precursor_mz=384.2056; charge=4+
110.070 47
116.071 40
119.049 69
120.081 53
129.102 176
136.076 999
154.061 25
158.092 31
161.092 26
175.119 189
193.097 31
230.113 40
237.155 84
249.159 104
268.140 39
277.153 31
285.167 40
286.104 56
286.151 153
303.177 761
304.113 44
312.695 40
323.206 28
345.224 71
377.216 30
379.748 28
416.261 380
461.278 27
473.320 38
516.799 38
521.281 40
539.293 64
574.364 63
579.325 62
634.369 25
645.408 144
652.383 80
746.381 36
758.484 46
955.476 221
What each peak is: {"H immonium": 110.070, "Y immonium": 136.076, "y(1)-NH3": 158.092, "y(1)": 175.119, "int(YI-CO)": 249.159, "int(YI)": 277.153, "y(2)-H2O": 285.167, "int(TSD-H2O)": 286.104, "y(2)-NH3": 286.151, "y(2)": 303.177, "int(TSD)": 304.113, "b(7)++": 377.216, "y(3)": 416.261, "b(5)-H2O": 521.281, "b(5)": 539.293, "y(4)": 579.325, "b(6)-H2O": 634.369, "b(6)": 652.383, "b(9)": 955.476}
Rank 1: SKHSVITSDYIQR
Match confidence: near certain, 99%
PTMs: none
Error: -0.9 ppm
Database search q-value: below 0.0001
Neutral mass: 1532.793 Da
Probable second peptide in the scan: TQYLATKGIR (3+, m/z 384.22): b(2) 230.113, y(3) 345.224, y(4) 473.320, y(5) 574.364, y(6) 645.408, y(7) 758.484

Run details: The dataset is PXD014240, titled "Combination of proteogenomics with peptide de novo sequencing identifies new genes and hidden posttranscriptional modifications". Sample from Sordaria macrospora. The sample: strain: R19027 (wild type); genotype: wild type; genome: PRJNA391581; material: mycelium; time: 7 days; medium: BMM liquid medium; method: trypsin digestion, pH 8. The digestion used trypsin.